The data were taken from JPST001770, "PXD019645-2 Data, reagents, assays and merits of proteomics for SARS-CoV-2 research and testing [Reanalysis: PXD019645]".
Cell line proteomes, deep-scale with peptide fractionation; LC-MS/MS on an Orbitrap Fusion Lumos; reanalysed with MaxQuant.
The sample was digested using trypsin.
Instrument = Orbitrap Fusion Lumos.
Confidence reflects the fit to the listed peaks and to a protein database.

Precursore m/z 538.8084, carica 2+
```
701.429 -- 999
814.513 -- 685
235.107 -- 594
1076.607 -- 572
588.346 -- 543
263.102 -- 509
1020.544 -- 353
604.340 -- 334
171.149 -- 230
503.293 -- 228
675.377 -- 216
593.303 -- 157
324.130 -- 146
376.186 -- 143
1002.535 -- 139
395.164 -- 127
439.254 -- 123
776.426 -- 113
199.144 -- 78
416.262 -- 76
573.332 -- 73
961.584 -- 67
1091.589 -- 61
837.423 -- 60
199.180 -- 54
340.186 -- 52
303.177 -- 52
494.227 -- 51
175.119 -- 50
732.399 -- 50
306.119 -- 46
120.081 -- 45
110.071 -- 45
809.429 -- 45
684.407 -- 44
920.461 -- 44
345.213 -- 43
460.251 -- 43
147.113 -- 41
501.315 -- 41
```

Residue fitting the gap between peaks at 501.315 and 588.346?
The residue mass of serine (S) is 87.032, which matches the gap of 87.031.

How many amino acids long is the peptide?
9 amino acid residues.

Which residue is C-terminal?
K = lysine.

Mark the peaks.
147.11 is y_1, 345.21 is y_3, 501.32 is y_4, 588.35 is y_5, 701.43 is y_6, 814.51 is y_7, 961.58 is y_8, 263.10 is b_2, 376.19 is b_3, 732.40 is b_6, 684.41 is y_6-NH3, 235.11 is a_2, 1076.61 is precursor, 120.08 is imm F

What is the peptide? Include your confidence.
DFIISRPTK (confidence 99%)